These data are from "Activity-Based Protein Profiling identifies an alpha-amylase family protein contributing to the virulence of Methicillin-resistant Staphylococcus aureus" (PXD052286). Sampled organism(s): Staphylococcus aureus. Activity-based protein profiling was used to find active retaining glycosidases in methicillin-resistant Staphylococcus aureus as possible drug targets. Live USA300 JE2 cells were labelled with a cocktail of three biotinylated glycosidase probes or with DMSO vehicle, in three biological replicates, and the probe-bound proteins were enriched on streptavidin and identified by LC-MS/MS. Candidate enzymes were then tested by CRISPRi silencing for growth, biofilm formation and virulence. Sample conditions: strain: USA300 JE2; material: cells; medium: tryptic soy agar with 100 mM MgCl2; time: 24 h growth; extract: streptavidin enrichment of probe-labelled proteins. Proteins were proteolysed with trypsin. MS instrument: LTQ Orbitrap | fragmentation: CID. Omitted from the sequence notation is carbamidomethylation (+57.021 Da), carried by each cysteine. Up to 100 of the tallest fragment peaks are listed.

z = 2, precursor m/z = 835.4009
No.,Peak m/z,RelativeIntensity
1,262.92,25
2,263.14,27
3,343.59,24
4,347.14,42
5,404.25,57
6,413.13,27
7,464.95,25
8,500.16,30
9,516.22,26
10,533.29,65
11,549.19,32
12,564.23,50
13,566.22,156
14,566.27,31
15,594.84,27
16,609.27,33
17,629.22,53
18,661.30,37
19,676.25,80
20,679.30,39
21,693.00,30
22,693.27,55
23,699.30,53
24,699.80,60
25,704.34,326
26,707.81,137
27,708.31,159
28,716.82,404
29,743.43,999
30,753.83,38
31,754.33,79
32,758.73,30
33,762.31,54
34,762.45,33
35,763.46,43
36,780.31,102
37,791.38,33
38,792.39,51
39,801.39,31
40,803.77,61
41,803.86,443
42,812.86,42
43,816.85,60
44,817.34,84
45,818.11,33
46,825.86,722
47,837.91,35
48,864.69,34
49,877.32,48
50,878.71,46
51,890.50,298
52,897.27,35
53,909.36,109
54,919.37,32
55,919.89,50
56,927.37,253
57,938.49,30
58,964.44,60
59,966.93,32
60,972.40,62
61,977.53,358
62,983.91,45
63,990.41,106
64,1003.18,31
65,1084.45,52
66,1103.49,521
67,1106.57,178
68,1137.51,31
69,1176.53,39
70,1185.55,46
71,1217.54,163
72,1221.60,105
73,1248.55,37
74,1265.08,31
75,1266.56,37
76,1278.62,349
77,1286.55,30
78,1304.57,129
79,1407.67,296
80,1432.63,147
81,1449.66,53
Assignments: 404.25 -> y4, 533.29 -> y5, 743.43 -> y7, 890.50 -> y8, 977.53 -> y9, 1106.57 -> y10, 1221.60 -> y11, 1278.62 -> y12, 1407.67 -> y13, 704.34 -> y13²⁺, 263.14 -> b2, 564.23 -> b5, 693.27 -> b6, 780.31 -> b7, 927.37 -> b8, 1137.51 -> b10, 1266.56 -> b11, 909.36 -> b8-H2O, 1248.55 -> b11-H2O
Best match: YVEGDESFPIESGIK, 0.99
Mods: none | Elemental formula: C75H112N16O27 | Calculated monoisotopic mass: 1668.7883 Da | Order not fixed by the main ion series: Y1-V2, P9-I10, S12-K15